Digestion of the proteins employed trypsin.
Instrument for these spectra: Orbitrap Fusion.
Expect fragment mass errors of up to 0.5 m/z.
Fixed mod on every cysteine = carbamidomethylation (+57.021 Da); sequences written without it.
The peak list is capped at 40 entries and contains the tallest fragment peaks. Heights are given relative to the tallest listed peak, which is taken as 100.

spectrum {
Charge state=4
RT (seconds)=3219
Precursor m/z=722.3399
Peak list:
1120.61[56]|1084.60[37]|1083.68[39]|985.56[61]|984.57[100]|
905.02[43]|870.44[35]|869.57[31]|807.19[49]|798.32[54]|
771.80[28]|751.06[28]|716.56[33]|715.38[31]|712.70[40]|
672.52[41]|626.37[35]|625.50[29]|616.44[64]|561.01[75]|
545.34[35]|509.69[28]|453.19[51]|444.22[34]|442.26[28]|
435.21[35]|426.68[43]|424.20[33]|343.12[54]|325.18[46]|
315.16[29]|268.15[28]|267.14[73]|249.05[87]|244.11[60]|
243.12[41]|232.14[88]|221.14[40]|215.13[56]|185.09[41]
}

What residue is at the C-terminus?
R = arginine.

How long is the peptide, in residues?
Residues: 27.

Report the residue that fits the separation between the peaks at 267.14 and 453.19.
The gap equals 186.05 and corresponds to tryptophan (W), which has a residue mass of 186.08.

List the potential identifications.
- EHWLPAHFTGDSSAVMPGNHVATPDGR	very strong

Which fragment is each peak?
232.14 y2, 267.14 b2, 435.21 b3-H2O, 444.22 y4, 453.19 b3, 509.69 b8++, 545.34 y5, 616.44 y6, 626.37 y12++, 715.38 y7, 798.32 y16++, 905.02 b26+++, 1120.61 y11

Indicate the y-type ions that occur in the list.
y2, y4, y5, y6, y7, y11, y12 and y16.

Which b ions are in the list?
b2, b3, b8 and b26.

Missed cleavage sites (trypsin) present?
None present.

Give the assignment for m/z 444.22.
The peak at m/z 444.22 comes from y4, that is, the last 4 residues (PDGR), charge 1+.